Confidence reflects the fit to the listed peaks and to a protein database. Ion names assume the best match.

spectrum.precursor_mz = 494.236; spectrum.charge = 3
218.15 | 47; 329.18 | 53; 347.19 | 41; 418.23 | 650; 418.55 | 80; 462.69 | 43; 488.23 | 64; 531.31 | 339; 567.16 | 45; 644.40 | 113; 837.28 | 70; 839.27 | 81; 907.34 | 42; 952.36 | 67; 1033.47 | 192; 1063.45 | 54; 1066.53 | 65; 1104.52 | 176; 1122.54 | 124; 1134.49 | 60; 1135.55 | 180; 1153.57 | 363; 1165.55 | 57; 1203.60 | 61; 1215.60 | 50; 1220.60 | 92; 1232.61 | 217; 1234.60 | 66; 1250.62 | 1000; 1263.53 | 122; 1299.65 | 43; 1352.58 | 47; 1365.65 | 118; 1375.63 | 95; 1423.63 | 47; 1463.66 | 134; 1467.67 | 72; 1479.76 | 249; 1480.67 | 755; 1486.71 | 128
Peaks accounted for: none made
Peptide candidates: unassigned
Neutral mass: 1479.686 Da

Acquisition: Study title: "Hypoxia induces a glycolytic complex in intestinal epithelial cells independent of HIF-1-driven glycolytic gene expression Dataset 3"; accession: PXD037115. Organism(s): Homo sapiens. For digestion, trypsin was used. Instrument = Q Exactive. Note that fragments of known charge are reported as if singly charged.